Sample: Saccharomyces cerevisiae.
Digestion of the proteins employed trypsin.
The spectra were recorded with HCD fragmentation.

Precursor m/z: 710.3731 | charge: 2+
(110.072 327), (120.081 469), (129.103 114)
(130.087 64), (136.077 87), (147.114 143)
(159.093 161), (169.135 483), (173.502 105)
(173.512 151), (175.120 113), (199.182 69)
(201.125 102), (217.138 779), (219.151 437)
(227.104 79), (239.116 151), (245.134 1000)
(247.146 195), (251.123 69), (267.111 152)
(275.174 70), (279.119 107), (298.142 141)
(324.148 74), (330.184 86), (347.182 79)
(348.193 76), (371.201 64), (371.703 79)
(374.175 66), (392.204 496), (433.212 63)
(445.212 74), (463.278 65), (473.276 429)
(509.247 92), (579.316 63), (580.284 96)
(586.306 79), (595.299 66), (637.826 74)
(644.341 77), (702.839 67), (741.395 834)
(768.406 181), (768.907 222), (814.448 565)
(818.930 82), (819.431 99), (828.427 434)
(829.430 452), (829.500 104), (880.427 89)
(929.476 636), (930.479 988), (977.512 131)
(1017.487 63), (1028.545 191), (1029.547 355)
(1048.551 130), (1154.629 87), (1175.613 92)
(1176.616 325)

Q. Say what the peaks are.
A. 147.11 (y1 +K); 275.17 (y3 +GA); 473.28 (y5 +PT); 644.34 (y7 +GN); 741.40 (y8 +P); 371.20 (y8++); 828.43 (y9 +S); 929.48 (y10 +T); 1028.55 (y11 +V); 1175.61 (y12 +F); 245.13 (b2 +LM); 392.20 (b3 +F); 129.10 (y1-H2O); 130.09 (y1-NH3); 201.13 (y2-NH3); 217.14 (a2); 219.15 (int. FV-CO); 247.15 (int. FV); 251.12 (int. MF-CO); 279.12 (int. MF); 330.18 (int. FVT-H2O); 348.19 (int. FVT); 120.08 (immonium F); 829.43 (y9 isotope)

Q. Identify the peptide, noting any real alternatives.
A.
#1 LMFVTSPGNPTGAK [near certain, 99%]

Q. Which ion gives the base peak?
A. That's b2 at m/z 245.134, in other words the first 2 residues (LM), charge 1+.

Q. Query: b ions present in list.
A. b2 and b3.

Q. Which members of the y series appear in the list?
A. y1, y3, y5, y7, y8, y9, y10, y11 and y12.